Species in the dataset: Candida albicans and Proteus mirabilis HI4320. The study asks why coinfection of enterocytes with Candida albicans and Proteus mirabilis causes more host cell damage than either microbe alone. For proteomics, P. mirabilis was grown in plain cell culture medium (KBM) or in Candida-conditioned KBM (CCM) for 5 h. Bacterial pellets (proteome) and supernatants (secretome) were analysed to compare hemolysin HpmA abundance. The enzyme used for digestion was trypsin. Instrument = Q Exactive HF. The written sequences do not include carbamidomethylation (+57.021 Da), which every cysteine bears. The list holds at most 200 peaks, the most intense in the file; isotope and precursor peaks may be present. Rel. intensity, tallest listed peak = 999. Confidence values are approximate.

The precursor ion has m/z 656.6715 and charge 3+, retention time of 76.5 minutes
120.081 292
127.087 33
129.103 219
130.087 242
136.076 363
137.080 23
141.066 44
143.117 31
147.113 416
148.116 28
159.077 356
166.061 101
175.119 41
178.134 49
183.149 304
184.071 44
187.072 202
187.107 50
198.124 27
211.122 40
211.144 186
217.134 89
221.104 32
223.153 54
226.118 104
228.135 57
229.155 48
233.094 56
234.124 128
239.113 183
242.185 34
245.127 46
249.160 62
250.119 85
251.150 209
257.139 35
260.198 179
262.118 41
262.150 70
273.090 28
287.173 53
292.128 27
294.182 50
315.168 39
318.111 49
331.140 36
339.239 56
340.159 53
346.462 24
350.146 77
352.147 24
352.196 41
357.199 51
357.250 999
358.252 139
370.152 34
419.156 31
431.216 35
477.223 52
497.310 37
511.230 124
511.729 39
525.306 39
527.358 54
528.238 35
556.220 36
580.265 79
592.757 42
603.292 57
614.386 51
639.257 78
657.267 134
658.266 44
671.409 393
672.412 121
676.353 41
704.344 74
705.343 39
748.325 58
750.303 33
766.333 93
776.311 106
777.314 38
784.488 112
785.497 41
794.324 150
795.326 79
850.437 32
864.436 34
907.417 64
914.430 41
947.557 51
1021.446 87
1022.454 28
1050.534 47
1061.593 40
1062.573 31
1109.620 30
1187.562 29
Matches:
* DAMTHTHINYIGSGLPLK [99%]
Mods: none
Molecular formula: C87H138N24O26S
Mass error: -0.4 ppm
Explained intensity: 70%
Bonds covered: 14 of 17
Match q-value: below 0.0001
From protein: Aldehyde ferredoxin oxidoreductase (PMI0069, B4EU06)
Observed mass: 1966.993 Da
Residues whose order the peaks leave open: D1-A2, T6-H7, G14-L15
Fragment assignments: y1-H2O at 129.10, y1-NH3 at 130.09, Imm-Y at 136.08, Imm-Y M+1 at 137.08, y1 at 147.11, y1 M+1 at 148.12, a2 at 159.08, internal-LP-CO at 183.15, b2 at 187.07, internal-LP at 211.14, internal-TH-H2O at 221.10, internal-HI-CO at 223.15, internal-IN at 228.14, internal-MT at 233.09, internal-TH at 239.11, y2-H2O at 242.19, internal-HI at 251.15, y2 at 260.20, internal-IGSG at 315.17, b3 at 318.11, y3-H2O at 339.24, internal-THT at 340.16, internal-THI at 352.20, y3 at 357.25, y3 M+1 at 358.25, internal-MTH at 370.15, b4 at 419.16, internal-THTH at 477.22, b9++ at 511.23, b9++ M+1 at 511.73, y5 at 527.36, b5 at 556.22, b10++ at 592.76, y6 at 614.39, b6-H2O at 639.26, y7 at 671.41, y7 M+1 at 672.41, a7 at 766.33, b7-H2O at 776.31, b7-H2O M+1 at 777.31, y8 at 784.49, y8 M+1 at 785.50, b7 at 794.32, b7 M+1 at 795.33, b8 at 907.42, y9 at 947.56, b9 at 1021.45, b9 M+1 at 1022.45, y10 at 1061.59